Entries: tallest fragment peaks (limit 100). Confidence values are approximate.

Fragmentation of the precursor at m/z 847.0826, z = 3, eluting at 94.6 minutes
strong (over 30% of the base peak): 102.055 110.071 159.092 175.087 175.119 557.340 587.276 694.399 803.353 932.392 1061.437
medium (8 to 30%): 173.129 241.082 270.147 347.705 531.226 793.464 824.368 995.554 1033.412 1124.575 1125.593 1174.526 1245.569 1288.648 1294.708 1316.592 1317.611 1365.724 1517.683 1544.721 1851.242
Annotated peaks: 175.119 y1 +R | 557.340 y5 | 694.399 y6 +H | 347.705 y6²⁺ | 793.464 y7 +V | 995.554 y8 +W(ox) | 1124.575 y9 +E | 1294.708 y11 +AV | 1365.724 y12 +A | 587.276 b5 | 803.353 b7 +TD | 932.392 b8 +E | 1061.437 b9 +E | 531.226 b9²⁺ | 1174.526 b10 +L | 1245.569 b11 +A | 1316.592 b12 +A | 1544.721 b14 +VE | 270.147 int(PTA) | 102.055 E immonium | 110.071 H immonium | 159.092 W immonium
Putative IDs:
* SRDIDTDEELAAVEW(ox)VHPTAIR (prob. 90%)
Monoisotopic mass: 2538.2350 Da
Error: -3.6 ppm
Intensity explained: 81%
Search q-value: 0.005
Measured neutral mass: 2538.226 Da

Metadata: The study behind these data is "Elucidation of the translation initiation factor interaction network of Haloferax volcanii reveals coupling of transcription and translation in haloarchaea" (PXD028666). The sample was prepared from Haloferax volcanii. Conditions of this sample: material: cytoplasmic extract, nickel affinity eluate; extract: His6-tag co-affinity isolation, tryptic digest. Peptides were produced with trypsin as the protease. Run on LTQ Orbitrap Velos, fragmented with HCD.